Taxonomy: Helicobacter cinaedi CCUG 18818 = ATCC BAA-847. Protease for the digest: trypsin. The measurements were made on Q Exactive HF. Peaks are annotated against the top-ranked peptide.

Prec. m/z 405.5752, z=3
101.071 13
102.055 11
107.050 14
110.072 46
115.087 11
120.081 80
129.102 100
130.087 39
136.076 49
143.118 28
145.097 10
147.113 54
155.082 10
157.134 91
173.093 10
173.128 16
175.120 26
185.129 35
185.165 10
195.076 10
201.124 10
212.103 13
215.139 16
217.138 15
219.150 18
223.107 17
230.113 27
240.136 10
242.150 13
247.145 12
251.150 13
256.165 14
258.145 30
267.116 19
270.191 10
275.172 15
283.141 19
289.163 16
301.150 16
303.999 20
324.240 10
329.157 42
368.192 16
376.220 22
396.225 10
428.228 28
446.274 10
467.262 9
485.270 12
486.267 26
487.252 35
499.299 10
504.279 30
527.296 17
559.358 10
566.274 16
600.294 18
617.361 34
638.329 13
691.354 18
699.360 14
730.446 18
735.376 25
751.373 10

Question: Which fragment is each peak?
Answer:
y1 +K 147.11
y2 +Q 275.17
y3 +T 376.22
y4 +Q 504.28
y5 +I 617.36
y6 +I 730.45
b2 +AI 185.13
b3 +A 256.17
b5 +TQ 485.27
y1-H2O 129.10
y1-NH3 130.09
y2-NH3 258.15
y4-H2O 486.27
y4-NH3 487.25
b5-H2O 467.26
a2 157.13
internal ATQ-H2O 283.14
internal ATQ 301.15
immonium Q 101.07

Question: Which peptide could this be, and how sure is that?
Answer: {"AIATQIIQTQK": "confident"}

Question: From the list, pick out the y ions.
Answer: y1, y2, y3, y4, y5 and y6.

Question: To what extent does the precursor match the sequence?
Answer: The calculated m/z equals 405.5750; accordingly, the error equals +0.6 ppm.

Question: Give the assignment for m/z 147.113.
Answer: Identity of m/z 147.113: y1 - the last residue (K), charge 1+.